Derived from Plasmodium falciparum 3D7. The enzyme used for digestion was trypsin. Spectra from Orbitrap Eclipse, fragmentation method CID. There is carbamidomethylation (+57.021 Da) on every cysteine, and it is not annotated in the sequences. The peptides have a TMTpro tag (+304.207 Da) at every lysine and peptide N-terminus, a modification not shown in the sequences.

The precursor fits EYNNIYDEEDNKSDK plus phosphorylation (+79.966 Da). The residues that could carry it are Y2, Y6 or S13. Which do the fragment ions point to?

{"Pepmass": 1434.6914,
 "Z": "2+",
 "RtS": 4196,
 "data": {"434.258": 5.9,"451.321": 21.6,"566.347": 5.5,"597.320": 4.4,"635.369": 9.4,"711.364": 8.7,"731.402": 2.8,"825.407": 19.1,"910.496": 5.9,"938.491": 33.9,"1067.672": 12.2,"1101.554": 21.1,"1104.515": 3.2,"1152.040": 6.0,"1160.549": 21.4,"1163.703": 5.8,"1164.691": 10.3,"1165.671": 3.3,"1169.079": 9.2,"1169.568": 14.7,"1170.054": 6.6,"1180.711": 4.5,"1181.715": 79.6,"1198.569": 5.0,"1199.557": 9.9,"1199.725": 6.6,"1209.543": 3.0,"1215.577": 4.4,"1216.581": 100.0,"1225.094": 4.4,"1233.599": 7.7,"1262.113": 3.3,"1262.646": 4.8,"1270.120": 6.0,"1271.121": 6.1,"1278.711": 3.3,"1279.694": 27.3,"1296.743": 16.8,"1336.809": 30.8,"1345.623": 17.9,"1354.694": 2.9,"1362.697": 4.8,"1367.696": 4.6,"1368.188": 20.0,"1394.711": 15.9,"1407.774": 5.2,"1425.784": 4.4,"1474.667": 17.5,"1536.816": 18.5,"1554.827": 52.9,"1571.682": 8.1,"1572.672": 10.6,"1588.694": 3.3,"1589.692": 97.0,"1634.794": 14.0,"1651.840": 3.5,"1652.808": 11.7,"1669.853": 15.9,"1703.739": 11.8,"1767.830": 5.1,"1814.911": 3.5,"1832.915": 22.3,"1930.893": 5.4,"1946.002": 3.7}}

The site of modification is S13; the peptide is EYNNIYDEEDNKS(ph)DK. ion(s): b7 at 1216.581, y5 at 1279.694 and b10 at 1589.692 | fits: S13 | does not fit: Y6. Evidence: b5 at 938.491, b7 at 1216.581 and b10 at 1589.692. Fits S13. Does not fit Y2.

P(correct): 0.99
What each peak is: 1216.581 -> b7; 1589.692 -> b10; 1181.715 -> y5-H3PO4; 1554.827 -> y8-H3PO4; 938.491 -> b5; 1279.694 -> y5; 1832.915 -> y10-H3PO4; 451.321 -> y1; 1160.549 -> b14-H3PO4++; 1101.554 -> b6; 825.407 -> b4; 1345.623 -> b8; 1474.667 -> b9; 1296.743 -> y6-H3PO4; 1669.853 -> y9-H3PO4; 1394.711 -> y6; 1634.794 -> y8-H2O; 1067.672 -> y4-H3PO4; 1703.739 -> b11; 1652.808 -> y8; 1572.672 -> b10-NH3; 1199.557 -> b7-NH3; 635.369 -> y3-H3PO4; 1169.079 -> y14-H3PO4++; 711.364 -> b3; 1571.682 -> b10-H2O; 434.258 -> b1; 910.496 -> a5; 566.347 -> y2; 1930.893 -> y10; 1767.830 -> y9; 1198.569 -> b7-H2O; 1425.784 -> y7-H3PO4; 597.320 -> b2; 1946.002 -> y11-H3PO4; 1209.543 -> b14++